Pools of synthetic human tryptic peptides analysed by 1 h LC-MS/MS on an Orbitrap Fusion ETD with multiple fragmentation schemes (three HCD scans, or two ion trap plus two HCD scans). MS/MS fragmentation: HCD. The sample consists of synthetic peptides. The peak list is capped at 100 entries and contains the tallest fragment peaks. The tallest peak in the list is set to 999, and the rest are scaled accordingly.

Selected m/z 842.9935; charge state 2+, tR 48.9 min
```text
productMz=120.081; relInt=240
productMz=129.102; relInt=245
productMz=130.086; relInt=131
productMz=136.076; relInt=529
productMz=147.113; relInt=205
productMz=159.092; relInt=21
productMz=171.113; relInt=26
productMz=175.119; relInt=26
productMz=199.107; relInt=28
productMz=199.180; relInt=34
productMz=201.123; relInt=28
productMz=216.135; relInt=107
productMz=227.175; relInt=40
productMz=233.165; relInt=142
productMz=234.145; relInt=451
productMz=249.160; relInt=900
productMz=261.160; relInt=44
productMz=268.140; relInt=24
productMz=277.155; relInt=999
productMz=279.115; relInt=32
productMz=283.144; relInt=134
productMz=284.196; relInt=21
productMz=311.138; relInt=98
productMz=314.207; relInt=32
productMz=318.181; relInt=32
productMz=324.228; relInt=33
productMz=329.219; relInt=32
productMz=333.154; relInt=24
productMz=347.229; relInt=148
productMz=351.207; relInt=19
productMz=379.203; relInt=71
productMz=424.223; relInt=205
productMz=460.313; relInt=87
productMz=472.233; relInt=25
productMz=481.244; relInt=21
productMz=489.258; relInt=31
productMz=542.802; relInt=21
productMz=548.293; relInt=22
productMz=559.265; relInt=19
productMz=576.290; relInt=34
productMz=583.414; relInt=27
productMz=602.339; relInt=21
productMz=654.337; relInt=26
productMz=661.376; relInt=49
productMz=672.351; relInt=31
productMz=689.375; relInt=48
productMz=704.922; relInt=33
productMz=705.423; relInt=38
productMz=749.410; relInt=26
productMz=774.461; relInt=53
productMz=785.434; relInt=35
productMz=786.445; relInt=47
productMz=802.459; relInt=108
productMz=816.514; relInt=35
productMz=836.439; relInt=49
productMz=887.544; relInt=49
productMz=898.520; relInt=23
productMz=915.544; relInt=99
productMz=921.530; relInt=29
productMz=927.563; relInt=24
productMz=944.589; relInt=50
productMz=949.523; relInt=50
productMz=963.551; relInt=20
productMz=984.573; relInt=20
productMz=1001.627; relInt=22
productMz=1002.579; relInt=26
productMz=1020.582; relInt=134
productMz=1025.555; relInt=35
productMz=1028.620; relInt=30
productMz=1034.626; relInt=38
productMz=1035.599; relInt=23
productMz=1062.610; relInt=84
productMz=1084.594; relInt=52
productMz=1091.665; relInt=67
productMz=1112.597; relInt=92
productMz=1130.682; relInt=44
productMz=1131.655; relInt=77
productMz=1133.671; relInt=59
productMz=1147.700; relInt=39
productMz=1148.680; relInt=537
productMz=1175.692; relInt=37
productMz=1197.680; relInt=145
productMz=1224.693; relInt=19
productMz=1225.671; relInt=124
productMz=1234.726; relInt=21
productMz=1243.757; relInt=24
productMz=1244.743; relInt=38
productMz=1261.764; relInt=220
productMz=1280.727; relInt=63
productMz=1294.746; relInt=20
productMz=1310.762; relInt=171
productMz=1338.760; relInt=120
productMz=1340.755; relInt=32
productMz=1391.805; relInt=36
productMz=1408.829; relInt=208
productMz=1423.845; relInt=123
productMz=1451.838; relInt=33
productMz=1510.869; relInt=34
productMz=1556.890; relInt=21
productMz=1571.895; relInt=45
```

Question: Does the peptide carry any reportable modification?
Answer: Nope.

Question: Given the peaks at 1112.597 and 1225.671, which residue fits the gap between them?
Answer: Observed difference: 113.074. Matching residue: leucine or isoleucine (L/I). Residue mass: 113.084.

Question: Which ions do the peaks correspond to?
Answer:
- imm(F), 120.081
- y1-H2O, 129.102
- y1-NH3, 130.086
- imm(Y), 136.076
- y1, 147.113
- int(IG), 171.113
- int(IL-CO), 199.180
- int(SI), 201.123
- y2-H2O, 216.135
- int(IL), 227.175
- int(FI-CO), 233.165
- y2, 234.145
- a2, 249.160
- int(FI), 261.160
- b2, 277.155
- int(YF-CO), 283.144
- int(YF), 311.138
- int(SIL), 314.207
- int(FIG), 318.181
- y3-H2O, 329.219
- int(GFQ), 333.154
- y3, 347.229
- b3, 424.223
- y4, 460.313
- int(YFIG), 481.244
- int(GFQR), 489.258
- b11-NH3++, 661.376
- y12++, 704.922
- y12++ M+1, 705.423
- y13++, 786.445
- y8-NH3, 927.563
- y8, 944.589
- b8, 1025.555
- a9, 1084.594
- y9, 1091.665
- b9, 1112.597
- y10-NH3, 1131.655
- y10, 1148.680
- a10, 1197.680
- b10, 1225.671
- y11-H2O, 1243.757
- y11-NH3, 1244.743
- y11, 1261.764
- a11, 1310.762
- b11, 1338.760
- y12-NH3, 1391.805
- y12, 1408.829
- a12, 1423.845
- b12, 1451.838
- y13, 1571.895

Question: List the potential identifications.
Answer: IYFIGFQRSILLSK
P(correct): 99%

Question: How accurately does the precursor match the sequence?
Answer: theoretical_mz=842.9929; error=+0.7 ppm.

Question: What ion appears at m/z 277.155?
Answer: Ion b2 is the peak at m/z 277.155: the first 2 residues (IY), charge 1+.

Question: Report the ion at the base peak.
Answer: m/z 277.155, ion b2, the first 2 residues (IY), charge 1+.